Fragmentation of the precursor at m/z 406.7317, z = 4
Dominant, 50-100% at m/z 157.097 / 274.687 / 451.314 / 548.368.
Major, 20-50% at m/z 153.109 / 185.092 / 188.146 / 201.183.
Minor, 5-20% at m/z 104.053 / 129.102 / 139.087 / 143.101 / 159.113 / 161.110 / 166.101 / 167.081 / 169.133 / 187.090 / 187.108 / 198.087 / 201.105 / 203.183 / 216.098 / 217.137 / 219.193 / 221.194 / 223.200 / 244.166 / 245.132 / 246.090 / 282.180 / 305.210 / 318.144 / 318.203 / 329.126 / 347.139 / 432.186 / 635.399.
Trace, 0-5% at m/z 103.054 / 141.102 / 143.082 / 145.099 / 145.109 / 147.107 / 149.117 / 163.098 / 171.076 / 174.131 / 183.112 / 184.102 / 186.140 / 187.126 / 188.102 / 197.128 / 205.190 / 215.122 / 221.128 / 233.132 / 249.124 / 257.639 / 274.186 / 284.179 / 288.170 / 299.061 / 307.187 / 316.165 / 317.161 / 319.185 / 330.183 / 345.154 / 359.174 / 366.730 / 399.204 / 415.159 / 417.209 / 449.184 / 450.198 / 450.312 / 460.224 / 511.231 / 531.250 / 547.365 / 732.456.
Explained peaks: 451.314 -> y1 +K[iTRAQ8plex], 548.368 -> y2 +P, 274.687 -> y2 2+, 635.399 -> y3 +S, 318.203 -> y3 2+, 732.456 -> y4 +P, 366.730 -> y4 2+, 245.132 -> b2 +IM, 359.174 -> b3 +N, 460.224 -> b4 +T, 217.137 -> a2, 329.126 -> internal MNT-H2O, 347.139 -> internal MNT, 450.198 -> internal NTFS, 104.053 -> immonium M, 305.210 -> cleaved tag
Candidates:
#1 IMNTFSVVPSPK[iTRAQ8plex]	near certain, 99%
Mods: an iTRAQ 8-plex tag on K12 | Chemical formula: C67[13C]7H122N17[15N]O20S | Share of listed intensity explained: 41%

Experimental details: Proteins were subjected to digestion with trypsin. What were the spectra measured on? Q Exactive.